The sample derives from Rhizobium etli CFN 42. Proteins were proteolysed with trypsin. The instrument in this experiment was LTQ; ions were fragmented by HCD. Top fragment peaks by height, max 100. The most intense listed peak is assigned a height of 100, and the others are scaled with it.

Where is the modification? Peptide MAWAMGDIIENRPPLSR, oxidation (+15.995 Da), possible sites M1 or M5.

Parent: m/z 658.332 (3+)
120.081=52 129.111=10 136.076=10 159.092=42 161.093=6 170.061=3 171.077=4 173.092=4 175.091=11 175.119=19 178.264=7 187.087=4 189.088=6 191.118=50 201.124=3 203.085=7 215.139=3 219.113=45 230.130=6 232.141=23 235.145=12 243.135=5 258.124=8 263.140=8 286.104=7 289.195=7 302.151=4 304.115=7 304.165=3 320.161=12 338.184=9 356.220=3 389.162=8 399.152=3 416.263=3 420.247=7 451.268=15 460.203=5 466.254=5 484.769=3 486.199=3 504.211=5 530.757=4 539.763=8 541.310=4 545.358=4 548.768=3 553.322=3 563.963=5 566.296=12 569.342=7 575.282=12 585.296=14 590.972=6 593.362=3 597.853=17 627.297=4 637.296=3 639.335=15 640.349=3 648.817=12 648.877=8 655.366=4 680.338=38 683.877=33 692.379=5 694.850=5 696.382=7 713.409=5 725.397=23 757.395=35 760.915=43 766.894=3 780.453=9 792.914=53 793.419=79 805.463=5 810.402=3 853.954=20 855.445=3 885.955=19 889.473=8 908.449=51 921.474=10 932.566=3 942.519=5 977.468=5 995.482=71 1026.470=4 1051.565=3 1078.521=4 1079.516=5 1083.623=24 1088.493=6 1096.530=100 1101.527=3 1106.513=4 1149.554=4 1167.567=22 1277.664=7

Localized to M5: MAWAM[Oxidation]GDIIENRPPLSR. Localization to M5 is in line with y13++ at 757.395, y14++ at 792.914 and y15++ at 885.955; localization to M1 is not.

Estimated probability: 99%
Annotation: W immonium at 159.092; a2 at 175.091; y1 at 175.119; b2 at 203.085; internal IIE at 356.220; b3 at 389.162; y7++ at 420.247; b4 at 460.203; y8++ at 484.769; y9++ at 541.310; y5 at 569.342; y15+++ at 590.972; y10++ at 597.853; y11++ at 655.366; y12++ at 683.877; y13-CH4SO++ at 725.397; y13++ at 757.395; y14-CH4SO++ at 760.915; y14++ at 792.914; y15-CH4SO++ at 853.954; y15++ at 885.955; y16-CH4SO++ at 889.473; y16++ at 921.474
Another precursor seems to contribute: FATSDLNDLYR, 2+, precursor 657.82. Ions: b2 at 219.113; b3 at 320.161; y2 at 338.184; y3 at 451.268; y4 at 566.296; y5 at 680.338; y6 at 793.419; y7 at 908.449; y8 at 995.482; y9 at 1096.530; y10 at 1167.567